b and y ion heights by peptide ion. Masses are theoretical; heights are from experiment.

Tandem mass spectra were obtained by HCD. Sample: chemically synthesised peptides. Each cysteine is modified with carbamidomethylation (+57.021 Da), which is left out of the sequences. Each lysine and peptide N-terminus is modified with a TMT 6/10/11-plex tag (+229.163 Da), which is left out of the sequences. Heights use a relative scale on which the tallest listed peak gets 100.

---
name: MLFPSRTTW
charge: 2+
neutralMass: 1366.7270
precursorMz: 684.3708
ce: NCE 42
m_z: [205.097,306.145,361.211,474.295,481.278,621.363,747.378,805.448,894.447,1007.531]
abundance: [28,18,76,86,14,100,37,15,26,26]
annotation: ["y1","y2","b1","b2","b6 2+","b3","y6","b5","y7","y8"]

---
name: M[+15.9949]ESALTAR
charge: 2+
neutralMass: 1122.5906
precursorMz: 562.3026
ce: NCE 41
m_z: [175.119,246.156,347.204,377.206,460.288,506.248,531.325,593.280,618.357,664.317,747.400,777.401]
abundance: [100,13,7,3,5,2,17,6,35,18,40,7]
annotation: ["y1","y2","y3","b1","y4","b2","y5","b3","y6","b4","y7","b5"]

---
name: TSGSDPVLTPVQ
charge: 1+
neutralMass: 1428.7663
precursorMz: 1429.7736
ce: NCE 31
m_z: [147.076,246.145,331.218,343.198,418.250,444.245,475.271,562.303,677.330,753.451,774.383,873.452,986.536,1087.583,1184.636,1283.704]
abundance: [1,1,3,5,2,3,2,5,100,1,7,31,37,34,2,5]
annotation: ["y1","y2","b1","y3","b2","y4","b3","b4","b5","y7","b6","b7","b8","b9","b10","b11"]

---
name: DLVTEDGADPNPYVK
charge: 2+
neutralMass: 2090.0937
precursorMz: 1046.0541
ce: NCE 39
m_z: [345.197,376.276,458.281,475.344,557.350,638.407,658.397,735.460,787.440,849.503,902.467,946.556,959.488,1030.525,1061.583,1145.552,1189.641,1304.668,1356.648]
abundance: [100,85,85,40,66,6,19,81,15,6,32,53,11,8,3,39,4,1,6]
annotation: ["b1","y1","b2","y2","b3","y3","b4","y4","b5","y5","b6","y6","b7","b8","y7","b9","y9","y10","b11"]

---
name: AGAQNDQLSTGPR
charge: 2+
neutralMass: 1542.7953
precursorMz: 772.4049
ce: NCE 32
m_z: [175.119,272.172,301.207,329.193,358.229,429.266,430.241,517.273,557.324,630.357,671.367,786.394,873.442,914.453,987.485,1027.537,1114.569,1115.544,1186.581,1215.617,1243.603,1272.638,1369.691]
abundance: [5,7,38,10,14,21,7,11,18,7,11,100,10,25,15,21,16,19,10,11,45,13,8]
annotation: ["y1","y2","b1","y3","b2","b3","y4","y5","b4","y6","b5","b6","y8","b7","y9","b8","b9","y10","y11","b10","y12","b11","b12"]

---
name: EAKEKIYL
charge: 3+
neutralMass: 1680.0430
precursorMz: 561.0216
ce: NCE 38
m_z: [132.102,295.165,359.213,394.258,430.250,458.779,626.407,637.408,661.926,693.950,765.507,775.482,894.550,916.550]
abundance: [4,24,88,28,29,76,26,16,100,9,35,6,18,7]
annotation: ["y1","y2","b1","b3 2+","b2","b4 2+","y6 2+","b5 2+","y7 2+","b6 2+","y4","b7 2+","y5","b4"]

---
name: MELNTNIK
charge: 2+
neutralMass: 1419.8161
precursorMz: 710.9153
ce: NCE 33
m_z: [361.211,376.276,489.360,490.253,603.337,603.403,704.450,717.380,818.493,931.577,1045.555,1060.620]
abundance: [60,98,30,100,30,16,38,40,41,38,30,29]
annotation: ["b1","y1","y2","b2","b3","y3","y4","b4","y5","y6","b7","y7"]

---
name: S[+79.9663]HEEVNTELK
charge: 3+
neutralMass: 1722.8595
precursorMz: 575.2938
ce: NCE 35
m_z: [267.617,332.139,376.276,396.660,446.194,489.360,503.216,618.402,663.270,719.450,792.313,833.493,891.381,932.561]
abundance: [5,22,100,68,17,92,18,42,9,28,15,17,7,4]
annotation: ["b2 2+","b3 2+","y1","b4 2+","b5 2+","y2","b6 2+","y3","b3","y4","b4","y5","b5","y6"]

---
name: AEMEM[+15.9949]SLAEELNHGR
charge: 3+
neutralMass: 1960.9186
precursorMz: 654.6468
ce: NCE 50
m_z: [175.119,185.103,232.140,301.207,369.199,430.250,483.242,561.290,563.286,596.326,690.333,725.369,837.368,854.411,924.400,925.449]
abundance: [24,1,13,30,10,100,8,56,4,8,65,5,5,4,2,5]
annotation: ["y1","y3 2+","y2","b1","y3","b2","y4","b3","y10 2+","y5","b4","y6","b5","y7","b6","y8"]

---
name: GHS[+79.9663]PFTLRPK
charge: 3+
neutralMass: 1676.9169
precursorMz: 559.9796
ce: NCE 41
m_z: [212.629,237.168,287.192,315.218,371.760,376.276,422.284,424.251,473.328,544.345,629.430,843.561,990.630,1087.682]
abundance: [3,9,31,5,8,50,7,20,100,27,3,2,2,8]
annotation: ["b2 2+","y2 2+","b1","y3 2+","y4 2+","y1","y5 2+","b2","y2","y7 2+","y3","y5","y6","y7"]

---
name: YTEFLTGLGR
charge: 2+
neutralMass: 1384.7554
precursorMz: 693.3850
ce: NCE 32
m_z: [175.119,232.140,345.224,393.234,402.246,494.281,503.294,616.378,623.324,763.446,770.392,883.476,892.489,984.524,993.536,1041.545,1154.630,1211.651]
abundance: [61,11,6,76,19,25,23,22,73,62,77,64,29,39,100,67,27,38]
annotation: ["y1","y2","y3","b1","y4","b2","y5","y6","b3","y7","b4","b5","y8","b6","y9","b7","b8","b9"]

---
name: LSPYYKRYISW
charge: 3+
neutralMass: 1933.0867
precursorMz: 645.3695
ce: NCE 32
m_z: [205.097,292.129,343.254,430.286,541.321,605.865,622.853,683.916,690.402,724.378,752.911,765.448,796.427,821.990,853.466,865.506]
abundance: [27,34,36,40,3,30,6,9,23,4,41,6,100,7,41,7]
annotation: ["y1","y2","b1","b2","y6 2+","b6 2+","y7 2+","b7 2+","b4","y5","y9 2+","b8 2+","y10 2+","b9 2+","b5","b10 2+"]